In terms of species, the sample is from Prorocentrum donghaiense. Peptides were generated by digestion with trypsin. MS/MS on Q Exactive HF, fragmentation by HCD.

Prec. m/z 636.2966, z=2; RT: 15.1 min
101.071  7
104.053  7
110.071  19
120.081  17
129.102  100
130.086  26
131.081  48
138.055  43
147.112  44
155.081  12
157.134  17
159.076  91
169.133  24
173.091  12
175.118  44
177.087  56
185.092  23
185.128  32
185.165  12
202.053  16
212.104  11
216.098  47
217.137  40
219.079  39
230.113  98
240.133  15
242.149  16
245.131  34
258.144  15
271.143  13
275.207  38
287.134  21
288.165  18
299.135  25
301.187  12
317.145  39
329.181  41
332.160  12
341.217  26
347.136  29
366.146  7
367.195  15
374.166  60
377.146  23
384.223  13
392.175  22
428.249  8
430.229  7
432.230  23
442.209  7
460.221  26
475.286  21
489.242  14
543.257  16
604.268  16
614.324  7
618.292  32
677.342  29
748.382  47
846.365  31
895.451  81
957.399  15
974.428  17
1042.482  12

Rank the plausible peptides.
SAAM[+15.9949]FASDAEKK
Assignment confidence: high, 90%
Also possible: none close

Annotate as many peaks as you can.
147.112 = y1 | 275.207 = y2 | 475.286 = y4 | 677.342 = y6 | 748.382 = y7 | 895.451 = y8 | 1042.482 = y9 | 159.076 = b2 | 230.113 = b3 | 377.146 = b4 | 129.102 = y1-H2O | 130.086 = y1-NH3 | 212.104 = b3-H2O | 460.221 = b5-CH4SO | 131.081 = a2 | 329.181 = AEK internal | 366.146 = AM[+15.9949]F internal | 104.053 = imm(M) | 120.081 = imm(F)

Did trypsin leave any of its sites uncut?
Count: 1. Location: after K11.

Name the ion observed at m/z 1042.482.
You are looking at y9 at m/z 1042.482, which corresponds to the last 9 residues (MFASDAEKK), charge 1+.

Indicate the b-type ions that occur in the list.
b2, b3 and b4.

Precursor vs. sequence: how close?
With a calculated m/z of 636.3005, the error comes to -6.1 ppm.